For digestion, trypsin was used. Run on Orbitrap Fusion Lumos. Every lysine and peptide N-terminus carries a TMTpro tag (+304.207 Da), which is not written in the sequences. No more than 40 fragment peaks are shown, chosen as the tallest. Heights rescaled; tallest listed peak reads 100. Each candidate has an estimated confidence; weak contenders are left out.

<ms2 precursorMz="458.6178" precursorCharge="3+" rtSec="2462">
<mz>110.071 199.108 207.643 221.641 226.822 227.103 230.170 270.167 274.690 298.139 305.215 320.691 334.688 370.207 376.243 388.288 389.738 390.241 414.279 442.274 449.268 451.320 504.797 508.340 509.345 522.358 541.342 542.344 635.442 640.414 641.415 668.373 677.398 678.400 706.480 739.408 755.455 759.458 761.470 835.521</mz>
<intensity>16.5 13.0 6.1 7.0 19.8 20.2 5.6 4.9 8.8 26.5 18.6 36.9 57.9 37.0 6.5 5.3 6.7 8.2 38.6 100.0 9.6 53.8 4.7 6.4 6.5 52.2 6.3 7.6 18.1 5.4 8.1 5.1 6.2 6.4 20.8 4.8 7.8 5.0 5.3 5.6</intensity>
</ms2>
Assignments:
  451.320 y1 +K
  522.358 y2 +A
  635.442 y3 +L
  706.480 y4 +A
  835.521 y5 +E
  442.274 b1 +H
  221.641 b1 2+
  270.167 b2 2+ +P
  668.373 b3 +E
  334.688 b3 2+
  739.408 b4 +A
  370.207 b4 2+
  414.279 a1
  199.108 internal PE-CO
  227.103 internal PE
  298.139 internal PEA
  110.071 immonium H
  305.215 whole tag
Call: HPEALAK
Estimated probability: 99%
Could also be: none
Modifications: only the fixed ones
Formula: C50[13C]14H106N12[15N]4O16
Calculated mass: 1372.8324 Da
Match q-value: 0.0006
Measured neutral mass: 1372.832 Da
Residues whose order the peaks leave open: none